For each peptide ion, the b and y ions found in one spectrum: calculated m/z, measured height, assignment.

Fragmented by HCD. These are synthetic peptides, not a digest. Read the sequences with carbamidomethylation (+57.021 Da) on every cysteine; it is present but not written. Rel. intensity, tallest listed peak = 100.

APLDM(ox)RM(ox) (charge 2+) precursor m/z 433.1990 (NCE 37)
166.053 9 y1
169.097 64 b2
282.181 5 b3
322.154 10 y2
397.208 3 b4
397.680 100 y6(2+)
469.190 57 y3
584.217 90 y4
697.301 84 y5
794.354 10 y6

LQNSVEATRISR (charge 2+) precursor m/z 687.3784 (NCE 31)
175.119 82 y1
242.150 100 b2
262.151 18 y2
352.214 30 y6(2+)
356.193 20 b3
375.235 22 y3
416.735 8 y7(2+)
443.225 15 b4
466.270 6 y8(2+)
509.786 20 y9(2+)
531.336 5 y4
542.293 9 b5
566.807 57 y10(2+)
630.836 64 y11(2+)
632.384 6 y5
671.336 10 b6
703.421 42 y6
832.464 28 y7
931.532 6 y8
999.522 15 b9
1018.564 13 y9
1112.606 5 b10
1132.607 30 y10
1199.638 44 b11

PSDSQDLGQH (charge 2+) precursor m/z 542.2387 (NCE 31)
156.077 100 y1
185.092 38 b2
284.135 7 y2
300.119 30 b3
341.157 43 y3
387.151 11 b4
392.683 2 y7(2+)
454.241 40 y4
515.210 10 b5
569.268 28 y5
630.237 30 b6
743.321 7 b7
784.358 32 y7
800.342 4 b8
899.385 53 y8
928.401 12 b9
986.417 93 y9